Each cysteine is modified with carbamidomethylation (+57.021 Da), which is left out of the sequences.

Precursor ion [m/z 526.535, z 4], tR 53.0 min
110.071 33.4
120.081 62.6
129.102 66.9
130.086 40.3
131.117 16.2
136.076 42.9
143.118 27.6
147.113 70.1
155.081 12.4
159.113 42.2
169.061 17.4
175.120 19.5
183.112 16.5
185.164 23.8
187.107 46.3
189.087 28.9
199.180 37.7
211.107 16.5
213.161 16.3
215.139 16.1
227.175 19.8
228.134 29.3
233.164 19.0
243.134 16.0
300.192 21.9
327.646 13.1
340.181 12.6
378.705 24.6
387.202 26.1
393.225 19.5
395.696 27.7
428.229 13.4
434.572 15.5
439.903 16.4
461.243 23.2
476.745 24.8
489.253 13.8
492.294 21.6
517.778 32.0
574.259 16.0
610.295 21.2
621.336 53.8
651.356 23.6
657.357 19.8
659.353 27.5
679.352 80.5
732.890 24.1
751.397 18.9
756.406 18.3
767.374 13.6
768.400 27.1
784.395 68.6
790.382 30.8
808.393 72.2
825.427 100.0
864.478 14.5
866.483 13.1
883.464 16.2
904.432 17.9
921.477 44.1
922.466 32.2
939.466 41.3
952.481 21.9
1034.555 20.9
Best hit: NSDRTPLVSVLLEGPPHSGK (highly likely, 90%)
Mods: none
Formula: C91H151N27O30
Theoretical neutral mass: 2102.1120 Da
Explained intensity: 51%
Bonds covered: 9 of 19
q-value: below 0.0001
Measured neutral mass: 2102.111 Da
Fragment annotation: 679.35: y7, 808.39: y8, 147.11: y1, 784.40: b7, 129.10: y1-H2O, 187.11: y2-NH3, 921.48: y9, 130.09: y1-NH3, 199.18: int. LL-CO, 110.07: Imm-H, 790.38: y8-H2O, 395.70: y8-H2O(2+), 476.75: b9-H2O(2+), 732.89: b14-NH3(2+), 185.16: int. LV-CO, 651.36: y13-H2O(2+), 461.24: y9(2+), 300.19: int. LVS, 952.48: b9-H2O, 1034.56: y10, 227.18: int. LL, 213.16: int. LV, 883.46: b8, 215.14: int. LE-CO, 574.26: b5, 243.13: int. LE, 767.37: b7-NH3, 428.23: y4, 327.65: b6-NH3(2+), 340.18: y7(2+), 155.08: int. GP

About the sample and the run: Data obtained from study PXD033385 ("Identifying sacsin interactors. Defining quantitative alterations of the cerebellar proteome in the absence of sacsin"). Species listed for the study: Homo sapiens and Mus musculus. Experimental condition: strain: C57BL/6; material: cerebellum; genotype: wild type; extract: whole tissue lysate (8 M urea); method: Orbitrap Exploris 480. Proteins were cut into peptides with trypsin. Fragmentation method: HCD.